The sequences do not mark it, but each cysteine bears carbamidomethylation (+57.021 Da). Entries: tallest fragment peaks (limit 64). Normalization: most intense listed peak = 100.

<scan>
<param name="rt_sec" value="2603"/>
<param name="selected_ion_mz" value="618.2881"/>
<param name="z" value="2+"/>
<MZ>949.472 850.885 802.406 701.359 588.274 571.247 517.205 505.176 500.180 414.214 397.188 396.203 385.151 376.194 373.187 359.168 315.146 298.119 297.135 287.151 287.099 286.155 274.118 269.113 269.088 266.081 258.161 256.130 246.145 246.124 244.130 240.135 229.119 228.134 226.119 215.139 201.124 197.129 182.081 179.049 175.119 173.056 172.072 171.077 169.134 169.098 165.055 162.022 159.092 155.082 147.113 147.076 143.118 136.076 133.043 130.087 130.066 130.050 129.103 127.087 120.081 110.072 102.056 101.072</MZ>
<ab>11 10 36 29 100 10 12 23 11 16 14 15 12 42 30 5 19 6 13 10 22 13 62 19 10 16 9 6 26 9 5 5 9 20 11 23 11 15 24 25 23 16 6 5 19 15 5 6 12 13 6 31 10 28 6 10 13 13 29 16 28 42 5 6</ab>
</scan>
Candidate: DGNFTIPDNSR - 0.99
Chemical formula: C51H78N16O20
Error: +3.1 ppm
Matched intensity: 31%
Bond coverage: 7 of 10
Order taken from the database: D1-G2, P7-D8, N9-S10
Peak assignments:
mz,ion
120.081,imm F
173.056,b2
175.119,y1
269.088,b3-H2O
287.099,b3
359.168,y3-NH3
376.194,y3
517.205,b5-H2O
571.247,y5-NH3
588.274,y5
701.359,y6
802.406,y7
949.472,y8

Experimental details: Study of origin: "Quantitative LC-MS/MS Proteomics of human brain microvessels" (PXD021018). The specimen is from Homo sapiens. The sample: material: brain microvessels; extract: tryptic peptides (FASP). The proteins had been digested by trypsin. Instrument: Q Exactive HF, HCD.